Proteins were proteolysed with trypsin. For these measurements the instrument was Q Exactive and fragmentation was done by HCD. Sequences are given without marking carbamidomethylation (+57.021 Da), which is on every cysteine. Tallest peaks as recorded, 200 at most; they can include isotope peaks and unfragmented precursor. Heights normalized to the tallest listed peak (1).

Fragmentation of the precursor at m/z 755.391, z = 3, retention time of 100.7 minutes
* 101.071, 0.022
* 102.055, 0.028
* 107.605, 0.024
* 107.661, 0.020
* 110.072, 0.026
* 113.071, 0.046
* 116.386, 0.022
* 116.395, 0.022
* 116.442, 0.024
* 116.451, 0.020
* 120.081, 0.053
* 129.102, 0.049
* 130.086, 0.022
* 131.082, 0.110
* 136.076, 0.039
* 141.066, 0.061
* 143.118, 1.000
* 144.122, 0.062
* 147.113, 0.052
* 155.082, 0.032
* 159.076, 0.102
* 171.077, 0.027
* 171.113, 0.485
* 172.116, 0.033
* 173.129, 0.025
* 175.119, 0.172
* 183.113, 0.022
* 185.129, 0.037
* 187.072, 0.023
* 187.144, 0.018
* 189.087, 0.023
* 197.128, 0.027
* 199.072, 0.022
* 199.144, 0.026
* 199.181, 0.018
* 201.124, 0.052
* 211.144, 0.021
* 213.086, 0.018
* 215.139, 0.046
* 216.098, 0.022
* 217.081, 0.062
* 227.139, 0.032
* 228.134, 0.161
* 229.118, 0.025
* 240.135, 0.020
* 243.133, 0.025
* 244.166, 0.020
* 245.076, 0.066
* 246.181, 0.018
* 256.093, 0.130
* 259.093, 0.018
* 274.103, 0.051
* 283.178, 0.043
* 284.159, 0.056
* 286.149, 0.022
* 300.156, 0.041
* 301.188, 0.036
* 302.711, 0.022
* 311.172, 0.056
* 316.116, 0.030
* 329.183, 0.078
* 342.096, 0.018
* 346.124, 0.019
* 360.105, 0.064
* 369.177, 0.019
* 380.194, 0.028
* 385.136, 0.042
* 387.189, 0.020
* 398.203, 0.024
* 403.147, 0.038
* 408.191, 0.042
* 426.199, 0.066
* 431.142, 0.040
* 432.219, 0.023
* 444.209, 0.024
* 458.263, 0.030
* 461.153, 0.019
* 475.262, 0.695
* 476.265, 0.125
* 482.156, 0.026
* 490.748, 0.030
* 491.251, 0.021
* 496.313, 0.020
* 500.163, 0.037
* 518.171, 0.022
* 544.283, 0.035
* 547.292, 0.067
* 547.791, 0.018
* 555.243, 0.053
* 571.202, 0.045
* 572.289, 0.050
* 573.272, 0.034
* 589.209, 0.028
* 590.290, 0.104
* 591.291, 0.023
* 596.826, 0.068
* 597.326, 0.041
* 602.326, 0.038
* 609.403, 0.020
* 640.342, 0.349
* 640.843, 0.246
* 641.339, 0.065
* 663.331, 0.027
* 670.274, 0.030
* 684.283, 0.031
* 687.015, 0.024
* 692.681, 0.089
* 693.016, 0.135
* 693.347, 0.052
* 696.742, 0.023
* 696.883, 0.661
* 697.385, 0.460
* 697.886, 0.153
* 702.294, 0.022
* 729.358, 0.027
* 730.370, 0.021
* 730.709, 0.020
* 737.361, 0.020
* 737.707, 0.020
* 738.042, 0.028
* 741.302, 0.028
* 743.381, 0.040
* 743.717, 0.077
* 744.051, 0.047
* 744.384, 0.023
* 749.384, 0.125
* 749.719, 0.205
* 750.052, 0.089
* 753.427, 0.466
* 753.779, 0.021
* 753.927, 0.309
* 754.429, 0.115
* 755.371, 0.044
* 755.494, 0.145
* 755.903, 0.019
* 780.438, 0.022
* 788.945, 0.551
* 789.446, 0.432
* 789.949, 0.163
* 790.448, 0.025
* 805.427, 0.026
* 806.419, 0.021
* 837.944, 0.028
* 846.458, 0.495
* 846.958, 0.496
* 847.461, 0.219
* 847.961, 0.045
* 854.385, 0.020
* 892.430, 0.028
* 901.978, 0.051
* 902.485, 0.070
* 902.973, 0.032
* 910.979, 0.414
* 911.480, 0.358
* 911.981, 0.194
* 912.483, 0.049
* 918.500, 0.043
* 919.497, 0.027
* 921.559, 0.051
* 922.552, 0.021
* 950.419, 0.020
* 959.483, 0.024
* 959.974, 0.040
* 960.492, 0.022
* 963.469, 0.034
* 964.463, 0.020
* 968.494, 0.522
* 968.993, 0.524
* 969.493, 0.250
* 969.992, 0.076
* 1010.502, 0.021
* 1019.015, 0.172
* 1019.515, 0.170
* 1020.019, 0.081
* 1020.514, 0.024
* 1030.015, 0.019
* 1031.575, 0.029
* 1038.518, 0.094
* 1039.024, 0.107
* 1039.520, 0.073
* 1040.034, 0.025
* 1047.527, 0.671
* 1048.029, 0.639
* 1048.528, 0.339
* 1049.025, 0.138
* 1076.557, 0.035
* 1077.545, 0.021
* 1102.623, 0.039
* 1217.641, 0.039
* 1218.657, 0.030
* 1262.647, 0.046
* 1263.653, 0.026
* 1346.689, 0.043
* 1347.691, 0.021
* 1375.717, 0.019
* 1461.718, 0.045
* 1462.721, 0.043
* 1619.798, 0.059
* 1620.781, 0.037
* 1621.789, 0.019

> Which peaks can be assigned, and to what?
y1 +R = 175.119, y4 +TAQ = 475.262, y5 +N(+0.98) = 590.290, y8++ +AYR = 490.748, y9++ +L = 547.292, y10++ +V = 596.826, y11++ +S = 640.342, y12++ +I = 696.883, y13++ +I = 753.427, y14++ +A = 788.945, y15++ +D = 846.458, y16++ +E = 910.979, y17++ +D = 968.494, y18++ +T = 1019.015, y19++ +G = 1047.527, b2 +GL = 171.113, b3 +G = 228.134, b4 +T = 329.183, b5 +D = 444.209, b16++ = 837.944, y2-NH3 = 286.149, y6-NH3 = 729.358, y7-NH3 = 892.430, y8-NH3 = 963.469, y9-NH3 = 1076.557, y11-NH3 = 1262.647, y14-NH3++ = 780.438, y16-H2O++ = 901.978, y17-H2O++ = 959.483, y17-NH3++ = 959.974, y18-NH3++ = 1010.502, y19-H2O++ = 1038.518, b4-H2O = 311.172, b5-H2O = 426.199, b6-H2O = 555.243, b7-H2O = 670.274, b8-H2O = 741.302, b9-H2O = 854.385, a2 = 143.118, a4 = 301.188, p-H2O+++ = 749.384, p-NH3+++ = 749.719, int GT-CO = 131.082, int GT-H2O = 141.066, int GT = 159.076, int IS-CO = 173.129, int IS-H2O = 183.113, int AI = 185.129, int DA = 187.072, int TD-CO = 189.087, int TD-H2O = 199.072, int IS = 201.124, int TD = 217.081, int DE = 245.076, int GTD-H2O = 256.093, int GTD = 274.103, int DAI = 300.156, int EDA = 316.116, int DED-H2O = 342.096, int TDE = 346.124, int DED = 360.105, int LGTD = 387.189, int GTDE = 403.147, int DEDA = 431.142, int TDED = 461.153, imm. Q = 101.071, imm. E = 102.055, imm. Y = 136.076, a2 iso1 = 144.122, b2 iso1 = 172.116, y4 iso1 = 476.265, y8++ iso1 = 491.251, y9++ iso1 = 547.791, y5 iso1 = 591.291, y10++ iso1 = 597.326, y11++ iso1 = 640.843, y11++ iso2 = 641.339, y12++ iso1 = 697.385, y12++ iso2 = 697.886, p-NH3+++ iso1 = 750.052, y13++ iso1 = 753.927, y13++ iso2 = 754.429, y14++ iso1 = 789.446, y14++ iso2 = 789.949, y14++ iso3 = 790.448, y15++ iso1 = 846.958, y15++ iso2 = 847.461, y15++ iso3 = 847.961, y16-H2O++ iso1 = 902.485, y16++ iso1 = 911.480, y16++ iso2 = 911.981, y16++ iso3 = 912.483, y17++ iso1 = 968.993, y17++ iso2 = 969.493, y17++ iso3 = 969.992, y18++ iso1 = 1019.515, y18++ iso2 = 1020.019, y18++ iso3 = 1020.514, y19-H2O++ iso1 = 1039.024, y19-H2O++ iso2 = 1039.520, y19++ iso1 = 1048.029, y19++ iso2 = 1048.528, y19++ iso3 = 1049.025, y11-NH3 iso1 = 1263.653

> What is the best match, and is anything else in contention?
GLGTDEDAIISVLAYRN(+0.98)TAQR
Estimated probability: 0.90
Next best: GLGTDEDAIISVLAYRNTAQ(+0.98)R (confidence 0.05)
Positional isomers that this scan does not fully resolve.

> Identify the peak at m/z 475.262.
The signal at m/z 475.262 corresponds to y4, namely the last 4 residues (TAQR), charge 1+.